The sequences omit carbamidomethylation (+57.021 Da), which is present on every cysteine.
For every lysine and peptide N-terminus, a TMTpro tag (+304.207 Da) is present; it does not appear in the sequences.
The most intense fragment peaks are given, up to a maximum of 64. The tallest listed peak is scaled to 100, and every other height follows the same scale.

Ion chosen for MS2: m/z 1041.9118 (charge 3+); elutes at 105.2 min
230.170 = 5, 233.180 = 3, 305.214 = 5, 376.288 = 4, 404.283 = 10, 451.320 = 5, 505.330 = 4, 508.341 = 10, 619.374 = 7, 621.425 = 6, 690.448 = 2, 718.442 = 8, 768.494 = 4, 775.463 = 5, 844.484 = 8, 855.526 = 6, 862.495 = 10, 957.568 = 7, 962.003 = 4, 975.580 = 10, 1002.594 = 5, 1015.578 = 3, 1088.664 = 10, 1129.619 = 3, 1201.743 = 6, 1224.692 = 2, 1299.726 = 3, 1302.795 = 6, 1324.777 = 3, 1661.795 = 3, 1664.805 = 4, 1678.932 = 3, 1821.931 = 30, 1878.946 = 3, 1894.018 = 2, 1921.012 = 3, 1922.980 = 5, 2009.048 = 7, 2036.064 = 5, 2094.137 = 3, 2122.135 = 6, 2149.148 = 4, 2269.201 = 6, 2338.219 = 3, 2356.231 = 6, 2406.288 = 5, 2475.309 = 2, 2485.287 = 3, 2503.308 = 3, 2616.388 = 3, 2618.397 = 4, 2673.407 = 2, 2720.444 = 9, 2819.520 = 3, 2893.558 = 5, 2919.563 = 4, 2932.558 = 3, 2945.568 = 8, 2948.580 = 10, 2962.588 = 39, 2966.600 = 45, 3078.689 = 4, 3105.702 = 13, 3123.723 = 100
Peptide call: VTNVGSLLLTPQENESLFSFLGK with a sodium ion in place of a proton (+21.982 Da); the site is not settled
Match confidence: high
Protein: Actin nucleation-promoting factor WASL (Wasl, O08816) | Taxon: Rattus norvegicus | Measured neutral mass: 3122.714 Da
Peak labels: 451.32 is y1; 508.34 is y2; 621.43 is y3; 768.49 is y4; 855.53 is y5; 1002.59 is y6; 1821.93 is y13; 1922.98 is y14; 962.00 is y14^2+; 2036.06 is y15; 2149.15 is y16; 2406.29 is y19; 2720.44 is y22; 404.28 is b1; 505.33 is b2; 619.37 is b3; 718.44 is b4; 775.46 is b5; 862.50 is b6; 975.58 is b7; 1088.66 is b8; 1201.74 is b9; 1302.80 is b10; 1678.93 is b13; 2009.05 is b16; 2122.14 is b17; 2269.20 is b18; 2356.23 is b19; 2503.31 is b20; 2616.39 is b21; 2673.41 is b22; 844.48 is b6-18; 957.57 is b7-18; 2338.22 is b19-18; 2485.29 is b20-18; 376.29 is a1; 690.45 is a4; 2094.14 is a17; 2475.31 is a20; 3123.72 is parent; 305.21 is cleaved tag

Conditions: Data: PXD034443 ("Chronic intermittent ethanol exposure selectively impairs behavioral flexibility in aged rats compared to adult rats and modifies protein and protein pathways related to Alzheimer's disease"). The sample originates from Rattus norvegicus. Conditions of this sample: material: hippocampus; time: aged (70 weeks old at start); tmt mix: ethanol gavage and water gavage rats; fraction: 18. Protein cleavage by trypsin. Mass spectrometer used: Q Exactive HF.